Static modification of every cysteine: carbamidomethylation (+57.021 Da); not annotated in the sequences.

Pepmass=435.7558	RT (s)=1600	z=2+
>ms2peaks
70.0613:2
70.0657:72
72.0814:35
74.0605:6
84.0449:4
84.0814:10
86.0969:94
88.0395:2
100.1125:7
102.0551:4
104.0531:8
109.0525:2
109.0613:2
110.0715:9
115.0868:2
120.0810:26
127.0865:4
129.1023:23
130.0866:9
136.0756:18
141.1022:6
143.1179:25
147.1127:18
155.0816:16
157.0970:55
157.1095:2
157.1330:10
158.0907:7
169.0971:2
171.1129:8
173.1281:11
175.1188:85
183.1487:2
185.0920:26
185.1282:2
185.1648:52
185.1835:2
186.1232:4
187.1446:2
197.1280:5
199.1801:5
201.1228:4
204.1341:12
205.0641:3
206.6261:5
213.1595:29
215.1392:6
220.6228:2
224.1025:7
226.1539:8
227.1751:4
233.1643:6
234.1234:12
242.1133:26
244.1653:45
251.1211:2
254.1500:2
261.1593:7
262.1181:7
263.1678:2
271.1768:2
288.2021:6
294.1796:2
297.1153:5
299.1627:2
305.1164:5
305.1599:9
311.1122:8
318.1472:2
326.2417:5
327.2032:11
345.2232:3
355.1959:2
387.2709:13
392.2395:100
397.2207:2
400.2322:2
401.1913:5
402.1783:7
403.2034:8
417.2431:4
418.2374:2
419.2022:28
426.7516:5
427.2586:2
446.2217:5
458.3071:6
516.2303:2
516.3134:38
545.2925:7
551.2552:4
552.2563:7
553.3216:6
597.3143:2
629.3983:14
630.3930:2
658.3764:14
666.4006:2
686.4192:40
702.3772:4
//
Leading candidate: SPGIEVIR, confident
Chemical formula: C38H67N11O12
Calculated monoisotopic mass: 869.4971 Da
Error: -0.0 ppm
Cleavages seen: 7 of 7
Source protein: alanine transaminase (PSYICH_LOCUS15622, A0A9P0GGT7)
Residues: 157-164
Neutral mass: 869.497 Da
Matched peaks: 175.1188: y1, 288.2021: y2, 387.2709: y3, 516.3134: y4, 629.3983: y5, 686.4192: y6, 392.2395: y7^2, 185.0920: b2, 242.1133: b3, 355.1959: b4, 157.1095: y1-H2O, 158.0907: y1-NH3, 271.1768: y2-NH3, 224.1025: b3-H2O, 157.0970: a2, 327.2032: a4, 426.7516: precursor-H2O^2, 127.0865: PG-CO internal, 143.1179: GI-CO internal, 155.0816: PG internal, 171.1129: GI internal, 185.1648: VI-CO internal, 213.1595: VI internal, 70.0657: imm P, 72.0814: imm V, 84.0449: imm E-H2O, 86.0969: imm L/I, 102.0551: imm E

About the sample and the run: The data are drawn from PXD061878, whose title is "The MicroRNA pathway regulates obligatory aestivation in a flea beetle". The sample was taken from Psylliodes chrysocephalus. Recorded for this sample: material: whole body, adult females (pool of 4). The digestion used trypsin. Instrument and fragmentation method: Q Exactive, HCD.